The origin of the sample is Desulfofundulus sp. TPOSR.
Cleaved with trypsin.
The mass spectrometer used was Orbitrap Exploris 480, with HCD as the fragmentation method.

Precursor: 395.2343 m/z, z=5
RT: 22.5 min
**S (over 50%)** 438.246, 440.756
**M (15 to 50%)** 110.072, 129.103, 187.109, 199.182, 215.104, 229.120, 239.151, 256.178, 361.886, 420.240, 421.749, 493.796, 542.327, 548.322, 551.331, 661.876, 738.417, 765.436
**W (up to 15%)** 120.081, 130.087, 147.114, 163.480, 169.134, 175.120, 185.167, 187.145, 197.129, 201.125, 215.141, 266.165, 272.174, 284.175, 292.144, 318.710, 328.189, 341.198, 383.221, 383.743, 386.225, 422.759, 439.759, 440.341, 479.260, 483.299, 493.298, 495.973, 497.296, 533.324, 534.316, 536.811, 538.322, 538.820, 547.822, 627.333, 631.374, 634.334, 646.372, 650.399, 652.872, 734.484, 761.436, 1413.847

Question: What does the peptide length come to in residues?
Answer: A total of 18 residues.

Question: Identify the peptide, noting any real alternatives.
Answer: VRPGQKVDITLDVLPGHK, 99%

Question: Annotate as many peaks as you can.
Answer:
- immonium H, 110.072
- b_2-NH3++, 120.081
- y_1-H2O, 129.103
- y_1-NH3, 130.087
- y_1, 147.114
- int. VD-CO, 187.109
- int. IT-CO, 187.145
- int. IT-H2O, 197.129
- int. DI-CO, 201.125
- int. VD, 215.104
- int. IT, 215.141
- int. DI, 229.120
- b_2-NH3, 239.151
- b_2, 256.178
- y_2, 284.175
- int. VDI, 328.189
- y_3, 341.198
- y_7++, 383.221
- y_4-H2O, 420.240
- y_4, 438.246
- y_8++, 439.759
- b_8++, 440.756
- b_9++, 497.296
- b_10-H2O++, 538.820
- b_10++, 547.822
- b_10++ M+1, 548.322
- y_5, 551.331
- y_6, 650.399
- b_12-H2O++, 652.872
- b_12++, 661.876
- y_7, 765.436